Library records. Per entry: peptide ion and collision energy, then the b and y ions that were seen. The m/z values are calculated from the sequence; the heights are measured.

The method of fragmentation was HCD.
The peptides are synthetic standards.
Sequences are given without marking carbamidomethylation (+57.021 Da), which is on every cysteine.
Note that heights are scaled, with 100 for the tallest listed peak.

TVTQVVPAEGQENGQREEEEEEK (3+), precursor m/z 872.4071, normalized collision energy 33
147.11 [9] y1; 201.12 [13] b2; 276.16 [6] y2; 302.17 [5] b3; 430.23 [8] b4; 529.30 [6] b5;
534.24 [3] y4; 845.86 [10] y14^2; 910.38 [7] y15^2; 921.37 [7] y7; 945.90 [4] y16^2; 994.43 [100] y17^2;
1043.96 [30] y18^2; 1093.50 [12] y19^2; 1208.05 [7] y21^2; 1376.59 [4] y11; 1987.85 [7] y17

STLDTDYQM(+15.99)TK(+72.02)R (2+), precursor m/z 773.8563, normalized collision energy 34
175.12 [63] y1; 189.09 [85] b2; 302.17 [13] b3; 375.24 [27] y2; 417.20 [11] b4; 476.28 [39] y3;
623.32 [47] y4; 751.38 [67] y5; 914.44 [75] y6; 1029.47 [71] y7; 1130.51 [80] y8; 1245.54 [100] y9;
1358.63 [26] y10

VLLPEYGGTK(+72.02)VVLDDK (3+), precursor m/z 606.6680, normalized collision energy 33
147.11 [16] y1; 189.09 [5] y3^2; 213.16 [100] b2; 262.14 [49] y2; 295.16 [1] y5^2; 326.24 [10] b3;
377.17 [37] y3; 444.76 [3] y7^2; 490.25 [50] y4; 495.28 [2] y8^2; 552.34 [6] b5; 589.32 [64] y5;
615.34 [1] b11^2; 633.83 [2] y11^2; 688.39 [56] y6; 715.40 [4] b6; 746.88 [14] y13^2; 803.42 [2] y14^2;
829.45 [3] b8; 888.50 [17] y7; 930.49 [3] b9; 989.55 [5] y8; 1046.57 [7] y9; 1103.59 [18] y10;
1130.61 [2] b10; 1266.66 [20] y11; 1395.70 [7] y12

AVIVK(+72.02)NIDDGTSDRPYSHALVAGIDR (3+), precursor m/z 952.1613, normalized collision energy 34
171.11 [65] b2; 175.12 [58] y1; 284.20 [95] b3; 290.15 [2] y2; 383.27 [21] b4; 403.23 [1] y3;
460.25 [7] y4; 476.27 [3] y9^2; 531.29 [14] y5; 583.38 [7] b5; 630.36 [8] y6; 649.85 [5] y12^2;
697.42 [4] b6; 727.90 [54] y13^2; 743.44 [11] y7; 785.41 [4] y14^2; 810.51 [2] b7; 814.48 [11] y8;
828.93 [7] y15^2; 879.45 [5] y16^2; 907.96 [100] y17^2; 908.96 [74] b16^2; 951.54 [6] y9; 965.47 [58] y18^2;
1022.99 [58] y19^2; 1038.57 [5] y10; 1079.53 [36] y20^2; 1136.55 [99] y21^2; 1201.63 [2] y11; 1236.61 [76] y22^2;
1286.14 [47] y23^2; 1298.69 [19] y12; 1342.69 [18] y24^2

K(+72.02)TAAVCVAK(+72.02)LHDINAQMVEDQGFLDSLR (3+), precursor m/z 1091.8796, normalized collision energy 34
175.12 [56] y1; 288.20 [13] y2; 302.17 [64] b2; 302.18 [64] y5^2; 373.21 [100] b3; 375.24 [84] y3;
444.25 [50] b4; 490.26 [16] y4; 543.31 [16] b5; 603.35 [23] y5; 750.41 [22] y6; 807.44 [49] y7;
935.49 [90] y8; 1050.52 [46] y9; 1179.56 [71] y10; 1278.63 [59] y11; 1409.67 [34] y12; 1537.73 [26] y13;
1608.77 [20] y14; 1722.81 [26] y15; 1950.92 [17] y17

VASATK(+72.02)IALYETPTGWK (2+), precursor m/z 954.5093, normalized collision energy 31
147.11 [11] y1; 171.11 [27] b2; 258.14 [18] b3; 329.18 [10] b4; 333.19 [9] y2; 390.21 [14] y3;
430.23 [7] b5; 491.26 [9] y4; 583.30 [1] y10^2; 588.31 [100] y5; 630.35 [17] b6; 660.86 [1] b12^2;
689.36 [36] y6; 743.43 [6] b7; 790.42 [2] y13^2; 814.47 [12] b8; 818.40 [37] y7; 904.98 [1] y16^2;
927.55 [4] b9; 981.47 [52] y8; 1090.61 [1] b10; 1094.55 [43] y9; 1165.59 [94] y10; 1219.66 [1] b11;
1278.67 [58] y11; 1320.70 [1] b12; 1478.79 [13] y12; 1518.81 [1] b14; 1579.84 [7] y13; 1650.87 [2] y14;
1737.91 [1] y15; 1761.91 [1] b16

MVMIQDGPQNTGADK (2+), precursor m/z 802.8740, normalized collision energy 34
147.11 [15] y1; 231.12 [100] b2; 262.14 [7] y2; 333.18 [10] y3; 362.16 [47] b3; 390.20 [13] y4;
444.21 [3] y9^2; 475.24 [5] b4; 491.25 [13] y5; 605.29 [14] y6; 622.30 [2] y12^2; 737.35 [3] y14^2;
830.40 [24] y8; 887.42 [59] y9; 1002.45 [44] y10; 1130.51 [25] y11; 1243.59 [15] y12; 1374.63 [14] y13;
1458.64 [4] b14; 1473.70 [3] y14

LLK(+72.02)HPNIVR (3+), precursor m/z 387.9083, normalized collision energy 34
175.12 [20] y1; 227.18 [2] b2; 274.19 [5] y2; 299.69 [8] y5^2; 368.22 [13] y6^2; 387.27 [9] y3;
388.23 [3] b6^2; 427.29 [4] b3; 468.27 [5] y7^2; 501.31 [19] y4; 524.82 [2] y8^2; 598.37 [100] y5;
735.43 [24] y6; 775.45 [1] b6; 935.54 [2] y7

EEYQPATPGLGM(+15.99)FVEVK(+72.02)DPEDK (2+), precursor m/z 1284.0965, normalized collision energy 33
147.11 [27] y1; 259.09 [67] b2; 262.14 [19] y2; 488.24 [100] y4; 550.21 [19] b4; 603.26 [35] y5;
803.38 [30] y6; 1031.49 [22] y8

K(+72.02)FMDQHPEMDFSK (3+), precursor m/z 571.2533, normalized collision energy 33
147.11 [24] y1; 234.14 [20] y2; 348.19 [23] b2; 381.21 [24] y3; 427.19 [17] y7^2; 479.23 [10] b3;
495.72 [12] y8^2; 496.24 [5] y4; 543.24 [2] b8^2; 559.75 [4] y9^2; 594.26 [9] b4; 608.76 [2] b9^2;
617.26 [12] y10^2; 627.28 [15] y5; 666.27 [6] b10^2; 682.78 [31] y11^2; 722.32 [4] b5; 756.32 [34] y12^2;
756.32 [34] y6; 853.38 [100] y7; 859.38 [5] b6; 990.43 [11] y8; 1118.49 [1] y9; 1216.51 [1] b9;
1233.52 [7] y10; 1331.54 [3] b10

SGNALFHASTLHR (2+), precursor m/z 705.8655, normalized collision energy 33
145.06 [5] b2; 175.12 [33] y1; 259.10 [37] b3; 312.18 [10] y2; 330.14 [59] b4; 411.22 [27] y7^2;
425.26 [6] y3; 443.22 [14] b5; 484.76 [14] y8^2; 526.31 [9] y4; 541.30 [11] y9^2; 576.82 [7] y10^2;
590.29 [5] b6; 613.34 [38] y5; 633.84 [4] y11^2; 662.35 [6] y12^2; 684.38 [75] y6; 727.35 [12] b7;
798.39 [8] b8; 821.44 [100] y7; 885.42 [3] b9; 968.51 [98] y8; 986.47 [2] b10; 1081.59 [30] y9;
1099.55 [2] b11; 1152.63 [6] y10; 1236.61 [3] b12

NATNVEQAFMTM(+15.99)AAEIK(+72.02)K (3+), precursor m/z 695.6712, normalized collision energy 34
147.11 [71] y1; 186.09 [82] b2; 287.14 [15] b3; 347.23 [100] y2; 401.18 [14] b4; 460.31 [60] y3;
500.25 [36] b5; 589.36 [33] y4; 660.39 [65] y5; 664.83 [16] y11^2; 731.43 [70] y6; 828.38 [34] b8;
878.47 [30] y7; 950.46 [52] y16^2; 979.51 [58] y8; 1110.55 [55] y9

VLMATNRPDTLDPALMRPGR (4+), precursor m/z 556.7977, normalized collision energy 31
175.12 [6] y1; 213.16 [26] b2; 308.67 [1] y5^2; 329.19 [4] y3; 338.18 [1] y9^3; 344.20 [3] b3;
365.21 [1] y6^2; 400.73 [1] y7^2; 442.24 [1] b8^2; 449.26 [100] y8^2; 480.25 [1] y13^3; 485.29 [1] y4;
570.30 [3] y15^3; 603.98 [8] y16^3; 613.84 [3] y11^2; 616.33 [1] y5; 627.66 [23] y17^3; 671.34 [49] y18^3;
671.35 [49] y12^2; 709.04 [13] y19^3; 712.86 [1] b13^2; 719.88 [6] y13^2; 729.42 [1] y6; 897.51 [1] y8;
1012.54 [1] y9

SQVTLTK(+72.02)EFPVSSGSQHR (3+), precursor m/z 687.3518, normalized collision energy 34
175.12 [68] y1; 216.10 [100] b2; 312.18 [5] y2; 315.17 [16] b3; 416.21 [5] b4; 477.74 [9] y9^2;
551.28 [6] y10^2; 584.29 [14] y5; 671.32 [17] y6; 758.35 [54] y7; 767.39 [6] b14^2; 857.42 [10] y8;
954.48 [97] y9; 1101.54 [25] y10; 1230.59 [15] y11